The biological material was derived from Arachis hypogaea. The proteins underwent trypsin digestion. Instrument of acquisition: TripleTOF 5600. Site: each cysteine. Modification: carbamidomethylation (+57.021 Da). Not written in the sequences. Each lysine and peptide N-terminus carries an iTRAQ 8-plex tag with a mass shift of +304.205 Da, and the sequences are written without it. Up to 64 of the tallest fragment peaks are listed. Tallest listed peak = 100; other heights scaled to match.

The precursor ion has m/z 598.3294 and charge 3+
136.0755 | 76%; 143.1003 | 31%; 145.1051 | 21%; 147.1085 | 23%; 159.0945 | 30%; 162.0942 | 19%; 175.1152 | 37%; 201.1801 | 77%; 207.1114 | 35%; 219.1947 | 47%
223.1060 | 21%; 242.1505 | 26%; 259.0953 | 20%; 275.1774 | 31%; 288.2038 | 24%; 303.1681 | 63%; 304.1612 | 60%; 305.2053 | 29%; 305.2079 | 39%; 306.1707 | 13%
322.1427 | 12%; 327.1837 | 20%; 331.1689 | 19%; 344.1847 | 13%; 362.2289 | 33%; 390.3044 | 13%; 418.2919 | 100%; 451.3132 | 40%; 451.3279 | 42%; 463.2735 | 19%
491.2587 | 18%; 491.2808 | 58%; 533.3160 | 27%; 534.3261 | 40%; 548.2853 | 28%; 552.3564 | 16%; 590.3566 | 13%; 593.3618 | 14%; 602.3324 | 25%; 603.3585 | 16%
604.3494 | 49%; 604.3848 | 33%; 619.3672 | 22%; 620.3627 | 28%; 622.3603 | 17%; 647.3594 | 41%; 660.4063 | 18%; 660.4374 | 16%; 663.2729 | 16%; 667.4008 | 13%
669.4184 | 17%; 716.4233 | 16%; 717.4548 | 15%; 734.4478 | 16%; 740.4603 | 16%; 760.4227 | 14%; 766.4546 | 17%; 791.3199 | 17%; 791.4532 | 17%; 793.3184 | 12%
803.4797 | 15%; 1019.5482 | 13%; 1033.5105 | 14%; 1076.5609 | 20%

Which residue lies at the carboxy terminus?
R, that is, arginine.

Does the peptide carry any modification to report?
No, none.

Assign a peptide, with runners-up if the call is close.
{"GELIGGSDIVMELR": 0.99}

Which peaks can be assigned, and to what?
m/z 491.2808: b2
m/z 604.3494: b3
m/z 647.3594: y5
m/z 362.2289: b1
m/z 548.2853: y4
m/z 288.2038: y2
m/z 1076.5609: y10
m/z 463.2735: a2
m/z 717.4548: b4

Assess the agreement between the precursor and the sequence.
Calc. m/z 598.3309, error -2.4 ppm.

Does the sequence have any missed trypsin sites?
Zero.

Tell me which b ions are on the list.
b1, b2, b3 and b4.